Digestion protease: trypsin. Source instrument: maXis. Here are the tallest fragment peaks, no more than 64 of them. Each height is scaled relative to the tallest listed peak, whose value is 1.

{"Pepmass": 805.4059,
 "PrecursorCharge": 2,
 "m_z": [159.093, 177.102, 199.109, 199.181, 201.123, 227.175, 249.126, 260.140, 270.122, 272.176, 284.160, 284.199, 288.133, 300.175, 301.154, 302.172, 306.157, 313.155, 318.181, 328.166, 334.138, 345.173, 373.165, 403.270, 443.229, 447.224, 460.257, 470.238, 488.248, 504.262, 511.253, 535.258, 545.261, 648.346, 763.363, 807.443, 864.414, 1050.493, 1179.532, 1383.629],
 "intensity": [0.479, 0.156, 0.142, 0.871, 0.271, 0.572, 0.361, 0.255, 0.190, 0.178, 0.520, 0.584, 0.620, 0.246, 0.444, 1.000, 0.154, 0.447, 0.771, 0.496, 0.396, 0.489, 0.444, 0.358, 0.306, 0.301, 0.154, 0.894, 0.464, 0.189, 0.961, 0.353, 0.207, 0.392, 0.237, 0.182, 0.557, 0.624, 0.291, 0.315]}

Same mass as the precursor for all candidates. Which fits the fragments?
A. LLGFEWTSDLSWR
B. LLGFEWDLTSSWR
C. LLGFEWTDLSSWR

Select C (LLGFEWTDLSSWR).

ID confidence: very strong
Fragment matches: 159.09 imm(W); 199.18 a2; 227.18 b2; 284.20 b3; 318.18 internal LGF; 334.14 internal GFE; 447.22 internal LGFE; 535.26 y4; 648.35 y5; 763.36 y6; 864.41 y7; 1050.49 y8; 1179.53 y9; 1383.63 y11